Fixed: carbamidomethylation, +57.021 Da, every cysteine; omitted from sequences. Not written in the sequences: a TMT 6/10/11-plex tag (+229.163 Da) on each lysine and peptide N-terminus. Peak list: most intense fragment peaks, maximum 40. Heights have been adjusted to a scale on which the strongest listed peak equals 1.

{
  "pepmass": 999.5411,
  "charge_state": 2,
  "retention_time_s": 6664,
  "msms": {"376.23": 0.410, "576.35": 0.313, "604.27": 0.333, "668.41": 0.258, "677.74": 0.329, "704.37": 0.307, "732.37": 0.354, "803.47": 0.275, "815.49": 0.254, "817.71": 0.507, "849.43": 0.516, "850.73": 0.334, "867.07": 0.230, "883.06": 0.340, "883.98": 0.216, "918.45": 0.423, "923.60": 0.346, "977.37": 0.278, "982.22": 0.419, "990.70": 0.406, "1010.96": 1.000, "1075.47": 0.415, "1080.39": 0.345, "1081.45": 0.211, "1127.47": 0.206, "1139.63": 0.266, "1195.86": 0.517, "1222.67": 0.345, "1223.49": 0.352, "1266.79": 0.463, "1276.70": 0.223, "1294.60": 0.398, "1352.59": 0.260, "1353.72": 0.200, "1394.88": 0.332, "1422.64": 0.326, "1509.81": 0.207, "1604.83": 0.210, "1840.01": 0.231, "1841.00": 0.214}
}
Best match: NMEQANYTIQSLK, 99%
Modifications: only the fixed ones
Error: +0.9 ppm
Share of listed intensity explained: 47%
Bonds covered: 9 of 12
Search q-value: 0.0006
From protein: Charged multivesicular body protein 5 (CHMP5, Q9NZZ3)
Residues: 88-100
Taxon: Homo sapiens
Observed mass: 1997.068 Da
Termini: one end was not made by the enzyme
Stretches of unproven order: N1-E3, N6-Y7
Annotation: {"376.23": "y1 +K", "704.37": "y4 +QSL", "817.71": "y5 +I", "918.45": "y6 +T", "1195.86": "y8 +NY", "1266.79": "y9 +A", "1394.88": "y10 +Q", "604.27": "b3 +NME", "732.37": "b4 +Q", "803.47": "b5 +A", "1080.39": "b7 +NY", "1294.60": "b9 +TI", "1422.64": "b10 +Q", "1509.81": "b11 +S", "1276.70": "b9-H2O", "1604.83": "b12-H2O", "576.35": "y3 or a3", "990.70": "parent-H2O^2"}

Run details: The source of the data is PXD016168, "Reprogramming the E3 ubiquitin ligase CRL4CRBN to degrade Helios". The material is from Homo sapiens. Sample details: run type: fraction series; strain: Jurkat; material: cells; health: T-cell acute lymphoblastic leukemia cell line; time: 4 hours; tmt channels: vehicle (DMSO) x3, ALV1 1 µM, ALV2 1 µM; fraction: 7. Proteolysis: trypsin. MS instrument: Orbitrap Fusion Lumos | fragmentation: CID. Fragments were measured at unit resolution, so match them within 0.5 m/z.